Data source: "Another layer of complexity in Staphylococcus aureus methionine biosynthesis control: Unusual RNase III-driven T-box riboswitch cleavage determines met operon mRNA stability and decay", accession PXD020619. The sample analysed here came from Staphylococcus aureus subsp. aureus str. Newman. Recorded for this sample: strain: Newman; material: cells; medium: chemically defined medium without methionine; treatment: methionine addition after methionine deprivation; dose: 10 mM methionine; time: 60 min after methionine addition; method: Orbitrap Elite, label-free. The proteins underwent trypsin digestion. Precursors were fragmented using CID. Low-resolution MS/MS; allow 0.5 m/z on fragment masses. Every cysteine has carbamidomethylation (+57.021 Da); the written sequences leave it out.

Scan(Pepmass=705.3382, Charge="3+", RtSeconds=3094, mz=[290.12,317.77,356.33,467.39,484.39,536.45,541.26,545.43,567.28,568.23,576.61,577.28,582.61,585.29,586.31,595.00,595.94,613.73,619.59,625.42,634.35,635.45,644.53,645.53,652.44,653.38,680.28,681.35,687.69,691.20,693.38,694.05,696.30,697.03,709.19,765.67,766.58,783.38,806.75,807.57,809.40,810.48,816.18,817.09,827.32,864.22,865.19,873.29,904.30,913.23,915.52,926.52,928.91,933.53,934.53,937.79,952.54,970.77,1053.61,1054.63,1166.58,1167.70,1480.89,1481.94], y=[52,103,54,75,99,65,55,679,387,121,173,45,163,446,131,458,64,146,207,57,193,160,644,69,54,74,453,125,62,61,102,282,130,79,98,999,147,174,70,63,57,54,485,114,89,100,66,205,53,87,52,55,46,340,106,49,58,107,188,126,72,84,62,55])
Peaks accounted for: 290.12: y2 | 634.35: y5 | 317.77: y5(2+) | 933.53: y8 | 545.43: y9(2+) | 595.00: y10(2+) | 644.53: y11(2+) | 709.19: y12(2+) | 765.67: y13(2+) | 816.18: y14(2+) | 873.29: y15(2+) | 937.79: y16(2+) | 625.42: y16(3+) | 484.39: b4 | 585.29: b5 | 827.32: b7 | 926.52: b8 | 1480.89: b13 | 913.23: b16(2+) | 970.77: b17(2+) | 915.52: y8-H2O | 536.45: y9-H2O(2+) | 864.22: y15-H2O(2+) | 567.28: b5-H2O | 680.28: b6-H2O | 809.40: b7-H2O | 582.61: y15(3+) or b10-H2O(2+) | 568.23: b5-H2O iso1 | 586.31: b5 iso1 | 934.53: y8 iso1 | 1481.94: b13 iso1
Putative IDs:
1. [Gln->pyro-Glu]-QEENTIEVVRPSDSKEDR, probability 0.99
Modifications: cyclisation to pyroglutamate on the N-terminus | Theoretical neutral mass: 2112.9924 Da | Protein match: Large ribosomal subunit protein uL6 (rplF, A6QJ77) | Residues: 45-62 | Order not fixed by the main ion series: Q1-E2, P11-D13, S14-E16